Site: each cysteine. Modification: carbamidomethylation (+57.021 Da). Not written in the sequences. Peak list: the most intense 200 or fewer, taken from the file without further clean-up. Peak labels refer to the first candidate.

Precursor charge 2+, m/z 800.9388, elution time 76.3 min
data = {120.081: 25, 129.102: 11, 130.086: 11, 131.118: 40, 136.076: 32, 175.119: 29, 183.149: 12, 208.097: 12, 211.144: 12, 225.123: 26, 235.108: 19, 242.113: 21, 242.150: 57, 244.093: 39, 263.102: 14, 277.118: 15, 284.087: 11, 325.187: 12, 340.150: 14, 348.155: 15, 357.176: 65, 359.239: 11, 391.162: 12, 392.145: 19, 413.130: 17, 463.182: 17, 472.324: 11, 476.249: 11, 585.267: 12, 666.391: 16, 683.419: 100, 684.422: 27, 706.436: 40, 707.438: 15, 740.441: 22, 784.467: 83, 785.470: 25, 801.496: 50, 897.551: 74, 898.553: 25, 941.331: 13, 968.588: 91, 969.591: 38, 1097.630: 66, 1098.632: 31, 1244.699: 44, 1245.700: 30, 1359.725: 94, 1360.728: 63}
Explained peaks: 175.119: y1 +R; 359.239: y3 +LA; 472.324: y4 +L; 683.419: y6 +PN; 784.467: y7 +T; 897.551: y8 +L; 968.588: y9 +A; 1097.630: y10 +E; 1244.699: y11 +F; 1359.725: y12 +D; 242.150: b2 +LQ; 357.176: b3 +D; 666.391: y6-NH3; 225.123: b2-NH3; 340.150: b3-NH3; 235.108: int DF-CO; 244.093: int QD; 263.102: int DF; 277.118: int FE; 325.187: int PNL; 348.155: int FEA; 391.162: int QDF; 392.145: int DFE; 463.182: int DFEA; 120.081: imm. F; 684.422: y6 isotope; 785.470: y7 isotope; 898.553: y8 isotope; 969.591: y9 isotope; 1098.632: y10 isotope; 1245.700: y11 isotope; 1360.728: y12 isotope
Proposed peptide: LQDFEALTPNLLAR
Confidence in the match: confident, 99%
Mods: none
Monoisotopic mass: 1599.8621 Da
Intensity explained: 78%
Protein's organism: Homo sapiens
Measured neutral mass: 1599.863 Da
Order taken from the database: L1-Q2, P9-N10, L12-A13

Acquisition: Organism(s): Homo sapiens. Sample details: clinical group: histologically normal; time: adult; material: B cells; extract: basic reversed-phase peptide fractionation; method: basic reversed-phase fractionation, LTQ Orbitrap Elite; fraction: 22. The data were collected using HCD fragmentation.